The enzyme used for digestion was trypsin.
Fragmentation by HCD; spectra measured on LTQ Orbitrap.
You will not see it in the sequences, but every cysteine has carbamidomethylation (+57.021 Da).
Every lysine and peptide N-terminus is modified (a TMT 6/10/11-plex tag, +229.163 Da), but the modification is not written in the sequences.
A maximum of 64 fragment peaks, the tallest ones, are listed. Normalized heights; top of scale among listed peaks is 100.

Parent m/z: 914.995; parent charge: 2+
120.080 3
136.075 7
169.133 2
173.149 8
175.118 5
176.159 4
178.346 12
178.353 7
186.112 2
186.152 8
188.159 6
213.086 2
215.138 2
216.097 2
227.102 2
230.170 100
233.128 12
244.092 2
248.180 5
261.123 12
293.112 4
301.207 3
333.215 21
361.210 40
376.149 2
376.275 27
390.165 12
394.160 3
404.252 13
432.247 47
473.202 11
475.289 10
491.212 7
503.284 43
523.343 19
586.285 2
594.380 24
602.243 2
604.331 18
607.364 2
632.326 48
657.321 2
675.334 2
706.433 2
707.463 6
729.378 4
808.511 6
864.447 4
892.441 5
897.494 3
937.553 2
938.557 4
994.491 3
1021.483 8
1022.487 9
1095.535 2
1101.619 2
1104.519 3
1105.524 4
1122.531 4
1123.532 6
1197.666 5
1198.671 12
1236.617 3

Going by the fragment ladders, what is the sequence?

Charge 2+ and m/z 914.995 put the neutral mass of the precursor at 1827.975 Da.

In the y series, reading runs from the C-terminus and begins at water plus a proton (19.018):
y1 376.275: +357.257 = K(+229.16)
y2 523.343: +147.068 = F
y3 594.380: +71.037 = A
y4 707.463: +113.083 = L/I
y5 808.511: +101.048 = T
y6 937.553: +129.042 = E
y8 1197.666: +260.113 = a gap that fits L/I + M(+15.99), or P + Y (order open)
Interval from the last y ion to the full peptide (MH+): 631.32 = a gap that this step does not resolve

Reading the b ions from the N-terminus, with a proton (1.007) as the start:
b1 361.210: +360.203 = M with the terminal +229.16
b2 432.247: +71.037 = A
b3 503.284: +71.037 = A
b4 632.326: +129.042 = E
b5 729.378: +97.052 = P
b6 892.441: +163.063 = Y
b7 1021.483: +129.042 = E
b8 1122.531: +101.048 = T

The peptide that matches is MAAEPYETIAFK, with a calculated mass of 1827.985 Da. Telling L from I takes more than these masses.

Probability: 0.99
Fragment ions:
tag ion: 230.170
b4: 632.326
b2: 432.247
b3: 503.284
b1: 361.210
y1: 376.275
y3: 594.380
a1: 333.215
y2: 523.343
a4: 604.331
a2: 404.252
int. PY: 261.123
int. PY-CO: 233.128
int. EPY: 390.165
a3: 475.289
b7 isotope: 1022.487
b7: 1021.483
int. PYET: 491.212
immonium Y: 136.075
y5: 808.511
y4: 707.463
y8: 1197.666
b6: 892.441
b8-H2O isotope: 1105.524
b8: 1122.531
b5: 729.378
a6: 864.447
int. YE: 293.112
immonium F: 120.080
b8-H2O: 1104.519
int. YET: 394.160
y6: 937.553
int. EP: 227.102
int. TI: 215.138
int. YET-H2O: 376.149
int. PYETIA: 675.334